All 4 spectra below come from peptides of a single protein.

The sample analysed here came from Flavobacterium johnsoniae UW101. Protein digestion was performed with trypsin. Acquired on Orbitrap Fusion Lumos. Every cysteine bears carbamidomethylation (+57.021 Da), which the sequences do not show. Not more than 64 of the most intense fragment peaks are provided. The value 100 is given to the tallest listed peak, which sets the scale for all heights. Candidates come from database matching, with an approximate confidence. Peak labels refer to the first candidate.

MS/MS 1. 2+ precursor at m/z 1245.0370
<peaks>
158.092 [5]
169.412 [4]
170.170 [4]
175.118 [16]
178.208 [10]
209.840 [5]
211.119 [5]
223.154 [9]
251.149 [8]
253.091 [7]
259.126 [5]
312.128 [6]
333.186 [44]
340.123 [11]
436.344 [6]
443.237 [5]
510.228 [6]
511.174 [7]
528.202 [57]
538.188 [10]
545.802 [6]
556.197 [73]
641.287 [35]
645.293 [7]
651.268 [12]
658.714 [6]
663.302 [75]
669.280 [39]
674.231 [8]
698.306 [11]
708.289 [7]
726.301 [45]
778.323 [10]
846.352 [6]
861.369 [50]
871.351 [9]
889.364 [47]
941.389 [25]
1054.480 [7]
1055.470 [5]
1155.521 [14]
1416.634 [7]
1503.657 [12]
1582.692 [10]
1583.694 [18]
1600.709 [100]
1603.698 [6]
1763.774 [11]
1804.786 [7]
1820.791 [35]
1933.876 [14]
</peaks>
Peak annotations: 175.118 [y1+] | 333.186 [y3+] | 663.302 [y6+] | 778.323 [y7+] | 941.389 [y8+] | 1054.480 [y9+] | 1155.521 [y10+] | 1416.634 [y12+] | 1503.657 [y13+] | 1600.709 [y14+] | 1763.774 [y15+] | 1820.791 [y16+] | 1933.876 [y17+] | 556.197 [b5+] | 669.280 [b6+] | 726.301 [b7+] | 889.364 [b8+] | 158.092 [y1-NH3+] | 645.293 [y6-H2O+] | 1582.692 [y14-H2O+] | 1583.694 [y14-NH3+] | 538.188 [b5-H2O+] | 651.268 [b6-H2O+] | 708.289 [b7-H2O+] | 871.351 [b8-H2O+] | 528.202 [a5+] | 641.287 [a6+] | 698.306 [a7+] | 861.369 [a8+] | 223.154 [HL-CO internal] | 251.149 [HL internal] | 253.091 [DH internal] | 340.123 [SDH internal]
Possible identities:
  SESDHLGYPSNFTIYDSQDSAR [99%]

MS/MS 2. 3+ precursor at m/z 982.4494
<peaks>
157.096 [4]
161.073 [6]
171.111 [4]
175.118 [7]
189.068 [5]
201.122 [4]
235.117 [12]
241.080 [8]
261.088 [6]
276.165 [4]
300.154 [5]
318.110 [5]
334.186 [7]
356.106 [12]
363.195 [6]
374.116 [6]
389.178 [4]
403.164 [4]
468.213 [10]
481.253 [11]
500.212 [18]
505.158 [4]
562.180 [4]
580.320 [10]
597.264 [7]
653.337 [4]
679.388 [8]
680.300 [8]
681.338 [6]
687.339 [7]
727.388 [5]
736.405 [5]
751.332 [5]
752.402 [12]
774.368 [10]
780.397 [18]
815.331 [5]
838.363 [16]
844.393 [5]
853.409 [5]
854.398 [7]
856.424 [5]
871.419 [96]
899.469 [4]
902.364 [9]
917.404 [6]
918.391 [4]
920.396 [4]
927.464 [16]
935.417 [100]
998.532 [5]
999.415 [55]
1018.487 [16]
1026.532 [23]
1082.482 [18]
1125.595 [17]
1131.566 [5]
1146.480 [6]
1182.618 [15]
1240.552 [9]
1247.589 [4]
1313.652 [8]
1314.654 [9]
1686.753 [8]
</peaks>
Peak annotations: 175.118 [y1+] | 276.165 [y2+] | 363.195 [y3+] | 597.264 [y5+] | 815.331 [y7+] | 902.364 [y8+] | 999.415 [y9+] | 500.212 [y9++] | 1146.480 [y10+] | 171.111 [b2+] | 300.154 [b3+] | 681.338 [b6+] | 780.397 [b7+] | 927.464 [b8+] | 1026.532 [b9+] | 1125.595 [b10+] | 1182.618 [b11+] | 1313.652 [b12+] | 1686.753 [b15+] | 680.300 [y6-CH4SO+] | 751.332 [y7-CH4SO+] | 838.363 [y8-CH4SO+] | 935.417 [y9-CH4SO+] | 468.213 [y9-CH4SO++] | 1082.482 [y10-CH4SO+] | 653.337 [a6+] | 752.402 [a7+] | 899.469 [a8+] | 998.532 [a9+] | 318.110 [GME internal] | 334.186 [PHV internal] | 356.106 [EED-H2O internal] | 374.116 [EED internal] | 403.164 [PSAM[Oxidation] internal] | 481.253 [FPHV internal] | 505.158 [MEED internal] | 580.320 [PHVFV internal] | 679.388 [PHVFVV internal] | 1314.654 [b12+ isotope]
Possible identities:
  GLEFPHVFVVGMEEDLFPSAM[Oxidation]SM[Oxidation]STR [99%]

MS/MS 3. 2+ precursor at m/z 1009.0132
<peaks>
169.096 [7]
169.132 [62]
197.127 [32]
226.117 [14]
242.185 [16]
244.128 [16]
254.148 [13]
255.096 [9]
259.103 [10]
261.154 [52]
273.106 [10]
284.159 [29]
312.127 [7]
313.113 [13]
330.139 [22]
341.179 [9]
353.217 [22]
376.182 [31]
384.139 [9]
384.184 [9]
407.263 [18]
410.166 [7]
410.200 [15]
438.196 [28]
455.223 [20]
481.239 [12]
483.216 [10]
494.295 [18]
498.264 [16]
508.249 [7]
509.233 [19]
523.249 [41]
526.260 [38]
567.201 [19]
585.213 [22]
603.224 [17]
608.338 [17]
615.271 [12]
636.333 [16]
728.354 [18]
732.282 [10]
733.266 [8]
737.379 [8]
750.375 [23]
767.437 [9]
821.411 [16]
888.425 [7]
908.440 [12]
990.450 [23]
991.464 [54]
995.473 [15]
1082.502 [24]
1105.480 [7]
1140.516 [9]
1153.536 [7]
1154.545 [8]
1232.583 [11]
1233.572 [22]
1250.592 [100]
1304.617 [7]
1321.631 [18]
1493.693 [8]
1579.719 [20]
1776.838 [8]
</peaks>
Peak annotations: 261.154 [y2+] | 376.182 [y3+] | 523.249 [y4+] | 636.333 [y5+] | 750.375 [y6+] | 821.411 [y7+] | 908.440 [y8+] | 995.473 [y9+] | 1082.502 [y10+] | 1153.536 [y11+] | 1250.592 [y12+] | 1321.631 [y13+] | 1579.719 [y16+] | 888.425 [y18++] | 242.185 [b2+] | 767.437 [b8+] | 244.128 [y2-NH3+] | 1232.583 [y12-H2O+] | 1233.572 [y12-NH3+] | 1304.617 [y13-NH3+] | 259.103 [SGN internal] | 284.159 [PVS internal] | 330.139 [SGNA internal] | 341.179 [PVSG internal] | 455.223 [PVSGN internal] | 526.260 [PVSGNA internal] | 1154.545 [y11+ isotope]
Possible identities:
  LKPVSGNAPASSSANLFDNK [99%]

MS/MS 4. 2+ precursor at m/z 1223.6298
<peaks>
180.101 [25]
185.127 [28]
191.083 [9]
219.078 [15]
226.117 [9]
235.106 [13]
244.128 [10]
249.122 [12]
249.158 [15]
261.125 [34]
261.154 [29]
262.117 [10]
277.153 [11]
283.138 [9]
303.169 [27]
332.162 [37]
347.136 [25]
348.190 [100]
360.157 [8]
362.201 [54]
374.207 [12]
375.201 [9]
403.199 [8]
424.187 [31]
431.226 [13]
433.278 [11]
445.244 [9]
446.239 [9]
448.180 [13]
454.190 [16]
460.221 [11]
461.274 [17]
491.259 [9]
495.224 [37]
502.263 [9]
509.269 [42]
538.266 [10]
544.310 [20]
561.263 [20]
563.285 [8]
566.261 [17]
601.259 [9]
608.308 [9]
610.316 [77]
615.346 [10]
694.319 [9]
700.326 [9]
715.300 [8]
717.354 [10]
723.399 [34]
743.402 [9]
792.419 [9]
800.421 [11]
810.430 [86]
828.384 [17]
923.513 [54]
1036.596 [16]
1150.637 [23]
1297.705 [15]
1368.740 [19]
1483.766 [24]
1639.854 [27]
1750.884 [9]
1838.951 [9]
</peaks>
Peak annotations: 261.154 [y2+] | 362.201 [y3+] | 509.269 [y4+] | 610.316 [y5+] | 723.399 [y6+] | 810.430 [y7+] | 923.513 [y8+] | 1036.596 [y9+] | 1150.637 [y10+] | 1297.705 [y11+] | 1368.740 [y12+] | 1483.766 [y13+] | 1639.854 [y15+] | 1838.951 [y17+] | 185.127 [b2+] | 348.190 [b3+] | 461.274 [b4+] | 608.308 [b5+] | 244.128 [y2-NH3+] | 491.259 [y4-H2O+] | 792.419 [y7-H2O+] | 1750.884 [y16-NH3+] | 544.310 [b5-CH4SO+] | 615.346 [b6-CH4SO+] | 743.402 [b7-CH4SO+] | 800.421 [b8-CH4SO+] | 433.278 [a4+] | 191.083 [M[Oxidation]A-CO internal] | 219.078 [M[Oxidation]A internal] | 235.106 [AY internal] | 249.122 [TF internal] | 249.158 [YL-CO internal] | 261.125 [LM[Oxidation] internal] | 262.117 [FN internal] | 277.153 [YL internal] | 332.162 [LM[Oxidation]A internal] | 347.136 [M[Oxidation]AQ internal] | 375.201 [FNI internal] | 424.187 [YLM[Oxidation] internal] | 446.239 [AFNI internal] | 448.180 [DAFN internal] | 460.221 [LM[Oxidation]AQ internal] | 495.224 [AYLM[Oxidation] internal]
Possible identities:
  IAYLM[Oxidation]AQGVDAFNILSLTFTNK [99%]

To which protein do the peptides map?
DNA 3'-5' helicase (Fjoh_2924, A5FFS5).

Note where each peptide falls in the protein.
IAYLMAQGVDAFNILSLTFTNK (41-62), SESDHLGYPSNFTIYDSQDSAR (98-119), GLEFPHVFVVGMEEDLFPSAMSMSTR (573-598), LKPVSGNAPASSSANLFDNK (707-726).

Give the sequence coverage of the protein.
90 of the 778 residues, or 12%.